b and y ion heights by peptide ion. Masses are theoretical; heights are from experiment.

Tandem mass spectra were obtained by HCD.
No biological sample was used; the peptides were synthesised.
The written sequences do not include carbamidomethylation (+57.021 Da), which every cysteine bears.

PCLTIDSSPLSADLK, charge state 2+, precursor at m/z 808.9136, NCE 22
147.113,6 y(1) | 258.091,55 b(2) | 260.197,27 y(2) | 371.175,53 b(3) | 375.224,10 y(3)
446.261,7 y(4) | 472.222,40 b(4) | 533.293,13 y(5) | 585.307,37 b(5) | 700.333,43 b(6)
743.430,38 y(7) | 760.387,19 y(14)^2+ | 787.365,13 b(7) | 830.462,21 y(8) | 874.398,15 b(8)
917.494,59 y(9) | 1032.521,100 y(10) | 1084.534,7 b(10) | 1145.605,38 y(11) | 1171.566,3 b(11)
1246.652,63 y(12) | 1357.630,21 b(13) | 1359.737,41 y(13) | 1470.714,3 b(14)

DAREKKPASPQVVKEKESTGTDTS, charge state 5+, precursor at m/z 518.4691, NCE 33
106.050,100 y(1) | 187.071,3 b(2) | 207.098,10 y(2) | 343.172,3 b(3) | 360.865,5 b(10)^3+
364.706,60 b(6)^2+ | 403.551,13 b(11)^3+ | 413.233,3 b(7)^2+ | 436.574,6 b(12)^3+ | 448.751,5 b(8)^2+
472.215,13 b(4) | 492.267,26 b(9)^2+ | 540.793,6 b(10)^2+ | 600.310,27 b(5) | 604.823,40 b(11)^2+
641.022,6 b(17)^3+ | 654.357,40 b(12)^2+ | 670.032,5 b(18)^3+ | 703.715,7 b(19)^3+ | 703.891,13 b(13)^2+
722.722,8 b(20)^3+ | 728.405,34 b(6) | 756.405,13 b(21)^3+ | 794.747,14 b(22)^3+ | 828.429,12 b(23)^3+

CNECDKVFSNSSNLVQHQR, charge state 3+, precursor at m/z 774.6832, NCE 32
175.119,23 y(1) | 220.622,3 y(3)^2+ | 275.081,40 b(2) | 284.651,3 y(4)^2+ | 303.178,35 y(2)
334.185,10 y(5)^2+ | 390.727,14 y(6)^2+ | 404.123,26 b(3) | 440.236,56 y(3) | 447.749,8 y(7)^2+
491.265,17 y(8)^2+ | 534.781,12 y(9)^2+ | 564.154,7 b(4) | 568.295,95 y(4) | 591.802,8 y(10)^2+
635.318,20 y(11)^2+ | 667.363,100 y(5) | 671.264,8 b(11)^2+ | 679.181,12 b(5) | 708.853,19 y(12)^2+
758.387,12 y(13)^2+ | 771.801,6 b(13)^2+ | 780.448,33 y(6) | 807.276,9 b(6) | 822.434,11 y(14)^2+
828.343,16 b(14)^2+ | 879.948,10 y(15)^2+ | 894.490,37 y(7) | 906.344,22 b(7) | 959.963,17 y(16)^2+
981.522,34 y(8) | 1010.436,2 b(17)^2+ | 1024.484,11 y(17)^2+ | 1053.413,13 b(8) | 1068.554,17 y(9)
1081.506,3 y(18)^2+ | 1140.445,3 b(9) | 1182.597,6 y(10) | 1269.629,11 y(11) | 1416.698,9 y(12)

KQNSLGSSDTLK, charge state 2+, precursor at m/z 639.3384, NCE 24
147.113,37 y(1) | 257.161,18 b(2) | 260.197,13 y(2) | 361.245,51 y(3) | 371.204,7 b(3)
458.236,6 b(4) | 509.744,5 b(10)^2+ | 563.304,6 y(5) | 566.286,33 b(11)^2+ | 571.320,32 b(5)
575.291,59 y(11)^2+ | 650.336,16 y(6) | 707.357,80 y(7) | 820.441,29 y(8) | 907.473,25 y(9)
917.432,51 b(9) | 1018.480,20 b(10) | 1021.516,100 y(10) | 1131.564,50 b(11) | 1149.575,76 y(11)

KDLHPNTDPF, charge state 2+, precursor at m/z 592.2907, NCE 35
166.086,17 y(1) | 244.129,2 b(2) | 263.139,100 y(2) | 353.188,1 b(6)^2+ | 357.213,3 b(3)
378.166,5 y(3) | 403.711,3 b(7)^2+ | 461.225,10 b(8)^2+ | 494.272,51 b(4) | 509.751,3 b(9)^2+
591.325,2 b(5) | 690.309,7 y(6) | 705.368,2 b(6) | 806.416,3 b(7) | 921.442,24 b(8)

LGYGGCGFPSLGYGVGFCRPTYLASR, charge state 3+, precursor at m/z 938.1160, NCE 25
171.113,2 b(2) | 175.119,4 y(1) | 262.151,1 y(2) | 334.176,3 b(3) | 391.198,3 b(4)
448.219,3 b(5) | 608.250,5 b(6) | 635.822,2 y(10)^2+ | 664.332,7 y(11)^2+ | 665.271,2 b(7)
742.377,5 y(13)^2+ | 807.436,2 y(7) | 812.340,13 b(8) | 823.909,2 y(14)^2+ | 852.420,14 y(15)^2+
908.962,4 y(16)^2+ | 952.478,5 y(17)^2+ | 1001.004,100 y(18)^2+ | 1074.538,7 y(19)^2+ | 1103.049,16 y(20)^2+
1183.064,3 y(21)^2+ | 1211.575,5 y(22)^2+ | 1240.086,5 y(23)^2+ | 1240.580,22 b(23)^2+

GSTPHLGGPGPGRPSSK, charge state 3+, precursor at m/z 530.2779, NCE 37
145.061,34 b(2) | 147.113,100 y(1) | 234.145,39 y(2) | 364.706,43 y(7)^2+ | 441.743,37 y(9)^2+
470.254,30 y(10)^2+ | 480.220,22 b(5) | 498.765,45 y(11)^2+ | 555.307,37 y(12)^2+ | 623.836,34 y(13)^2+
631.352,30 y(6) | 672.363,49 y(14)^2+ | 707.347,21 b(8) | 728.405,56 y(7) | 785.426,51 y(8)
996.522,39 y(11) | 1109.606,27 y(12)

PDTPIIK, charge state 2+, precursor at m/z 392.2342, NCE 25
147.113,49 y(1) | 213.087,36 b(2) | 260.197,24 y(2) | 314.135,32 b(3) | 373.281,3 y(3)
411.187,3 b(4) | 470.334,30 y(4) | 524.271,40 b(5) | 571.381,52 y(5) | 637.356,11 b(6)
686.408,100 y(6)

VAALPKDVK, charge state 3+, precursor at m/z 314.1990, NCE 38
147.113,100 y(1) | 171.113,15 b(2) | 242.150,4 b(3) | 246.181,84 y(2) | 293.682,10 y(5)^2+
361.208,49 y(3) | 489.303,26 y(4) | 586.356,49 y(5) | 699.440,3 y(6)

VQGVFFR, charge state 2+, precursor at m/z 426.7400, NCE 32
175.119,14 y(1) | 228.134,12 b(2) | 284.666,1 y(4)^2+ | 285.156,6 b(3) | 322.187,11 y(2)
377.206,1 y(6)^2+ | 469.256,20 y(3) | 568.324,6 y(4) | 625.346,100 y(5) | 753.404,18 y(6)

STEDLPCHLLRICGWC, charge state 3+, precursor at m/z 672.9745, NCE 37
179.048,100 y(1) | 189.087,38 b(2) | 365.128,10 y(2) | 422.149,3 y(3) | 433.157,18 b(4)
582.180,3 y(4) | 607.800,7 y(9)^2+ | 736.341,16 y(11)^2+ | 851.365,18 y(6) | 964.449,34 y(7)
965.442,25 y(15)^2+ | 1077.533,31 y(8) | 1214.592,25 y(9) | 1374.623,10 y(10) | 1471.676,7 y(11)

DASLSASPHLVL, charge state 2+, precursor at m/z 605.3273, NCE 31
132.102,25 y(1) | 187.071,82 b(2) | 274.103,100 b(3) | 481.313,16 y(4) | 578.366,52 y(5)
665.398,29 y(6) | 823.467,98 y(8) | 936.551,23 y(9) | 1023.583,15 y(10)